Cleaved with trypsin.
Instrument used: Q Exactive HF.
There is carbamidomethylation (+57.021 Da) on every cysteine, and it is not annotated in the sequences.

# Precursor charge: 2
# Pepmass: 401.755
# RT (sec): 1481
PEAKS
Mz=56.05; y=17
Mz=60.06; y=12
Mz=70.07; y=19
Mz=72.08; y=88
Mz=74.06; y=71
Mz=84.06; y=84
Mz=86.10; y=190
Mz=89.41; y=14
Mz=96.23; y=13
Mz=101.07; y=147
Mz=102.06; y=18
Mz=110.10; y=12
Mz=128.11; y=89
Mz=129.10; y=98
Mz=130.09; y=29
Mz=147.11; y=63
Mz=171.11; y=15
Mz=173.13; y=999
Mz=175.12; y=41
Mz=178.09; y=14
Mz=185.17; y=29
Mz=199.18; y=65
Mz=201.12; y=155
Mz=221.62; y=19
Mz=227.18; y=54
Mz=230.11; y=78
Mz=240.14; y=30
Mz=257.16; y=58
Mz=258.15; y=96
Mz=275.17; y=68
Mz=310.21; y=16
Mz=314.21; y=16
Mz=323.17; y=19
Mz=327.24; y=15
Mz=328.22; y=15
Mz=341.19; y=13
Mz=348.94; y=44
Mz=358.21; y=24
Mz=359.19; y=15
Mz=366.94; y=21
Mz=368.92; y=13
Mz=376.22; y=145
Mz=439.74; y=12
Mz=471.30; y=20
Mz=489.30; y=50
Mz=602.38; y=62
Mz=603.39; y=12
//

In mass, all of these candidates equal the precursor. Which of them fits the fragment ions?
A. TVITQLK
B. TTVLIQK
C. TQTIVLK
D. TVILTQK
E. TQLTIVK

Best fit: D
Tally of matched b and y ions: 5 for A, 2 for B, 2 for C, 7 for D and 2 for E.

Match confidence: very high, 99%
Peak labels:
72.08	Imm-V
74.06	a1
86.10	Imm-L/I
101.07	Imm-Q
129.10	y1-H2O
130.09	y1-NH3
147.11	y1
173.13	a2
199.18	int. IL-CO
201.12	b2
227.18	int. IL
230.11	int. TQ
257.16	y2-H2O
258.15	y2-NH3
275.17	y2
314.21	b3
358.21	y3-H2O
359.19	y3-NH3
376.22	y3
471.30	y4-H2O
489.30	y4
602.38	y5